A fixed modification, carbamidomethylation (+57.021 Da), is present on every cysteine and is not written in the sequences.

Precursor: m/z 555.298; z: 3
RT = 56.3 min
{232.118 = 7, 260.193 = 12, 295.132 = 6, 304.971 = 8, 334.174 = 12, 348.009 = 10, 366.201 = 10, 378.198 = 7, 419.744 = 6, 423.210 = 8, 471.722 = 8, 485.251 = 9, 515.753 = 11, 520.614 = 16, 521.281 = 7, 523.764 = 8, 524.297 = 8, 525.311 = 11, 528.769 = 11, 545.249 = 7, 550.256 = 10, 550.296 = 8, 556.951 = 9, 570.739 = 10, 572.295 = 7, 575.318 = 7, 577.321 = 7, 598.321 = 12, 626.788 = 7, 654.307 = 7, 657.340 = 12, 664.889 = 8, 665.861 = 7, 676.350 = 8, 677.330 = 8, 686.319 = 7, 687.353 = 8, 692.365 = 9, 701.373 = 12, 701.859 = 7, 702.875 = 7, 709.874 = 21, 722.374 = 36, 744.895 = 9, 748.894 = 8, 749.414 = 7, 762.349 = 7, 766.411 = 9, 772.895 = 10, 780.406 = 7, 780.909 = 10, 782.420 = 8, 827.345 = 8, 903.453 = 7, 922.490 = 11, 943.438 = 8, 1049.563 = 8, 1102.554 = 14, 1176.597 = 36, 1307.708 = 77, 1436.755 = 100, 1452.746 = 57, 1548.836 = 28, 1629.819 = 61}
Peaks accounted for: 260.193 [y2]; 419.744 [y6++]; 598.321 [b5]; 709.874 [y11-H2O++]; 766.411 [y12-H2O++]; 1307.708 [y10]; 1436.755 [y11]
Peptide call: NLELQNNKWYTIK, probability 0.85
Mods: none | Calculated monoisotopic mass: 1662.8730 Da | Share of listed intensity explained: 26% | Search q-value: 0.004 | Protein's organism: Flavobacterium johnsoniae | Order not fixed by the main ion series: N1-L2, L4-Q5, K8-T11, I12-K13

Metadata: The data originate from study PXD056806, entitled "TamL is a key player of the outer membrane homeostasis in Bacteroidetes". Taxonomy: Flavobacterium johnsoniae. Outer membrane or OMV proteins digested by FASP with trypsin; nanoLC (C18 Aurora 25 cm, 60 min gradient) on timsTOF Pro with DDA-PASEF. Experimental condition: medium: CYE medium. Protease: trypsin. Instrument used: timsTOF Pro.